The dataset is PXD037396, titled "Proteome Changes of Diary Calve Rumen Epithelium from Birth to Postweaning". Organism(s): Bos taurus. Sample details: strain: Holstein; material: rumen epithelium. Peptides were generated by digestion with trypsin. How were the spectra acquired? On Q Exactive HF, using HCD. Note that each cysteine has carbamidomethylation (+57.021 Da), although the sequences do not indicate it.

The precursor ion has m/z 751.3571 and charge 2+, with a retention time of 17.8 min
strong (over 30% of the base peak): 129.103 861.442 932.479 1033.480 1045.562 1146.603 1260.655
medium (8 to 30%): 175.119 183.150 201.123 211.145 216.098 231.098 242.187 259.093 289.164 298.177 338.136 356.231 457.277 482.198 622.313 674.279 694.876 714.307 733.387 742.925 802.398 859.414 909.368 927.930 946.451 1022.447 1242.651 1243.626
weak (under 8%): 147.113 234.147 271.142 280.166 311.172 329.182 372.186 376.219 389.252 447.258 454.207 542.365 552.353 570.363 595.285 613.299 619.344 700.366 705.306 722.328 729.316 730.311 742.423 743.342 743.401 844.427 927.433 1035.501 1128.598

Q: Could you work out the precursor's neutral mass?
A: Neutral mass: 1500.700 Da; formula: (m/z − 1.00728) × 2.

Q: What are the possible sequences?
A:
- EEPLSSGPEEAAASK - high, 99%

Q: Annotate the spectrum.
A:
y1-H2O: 129.103
y1: 147.113
a2: 231.098
y2: 234.147
b2: 259.093
b3-H2O: 338.136
y4: 376.219
y5: 447.258
y13++: 622.313
y8: 802.398
y9: 859.414
y10: 946.451
y11: 1033.480
y13: 1243.626
Probably mixed in: LKNTLAQNTETLR, charge 2, m/z 751.42; its peaks: y1 175.119, b2 242.187, b3 356.231, y3 389.252, b4 457.277, b5 570.363, y5 619.344, y6 733.387, y7 861.442, y8 932.479, y9 1045.562, y11 1260.655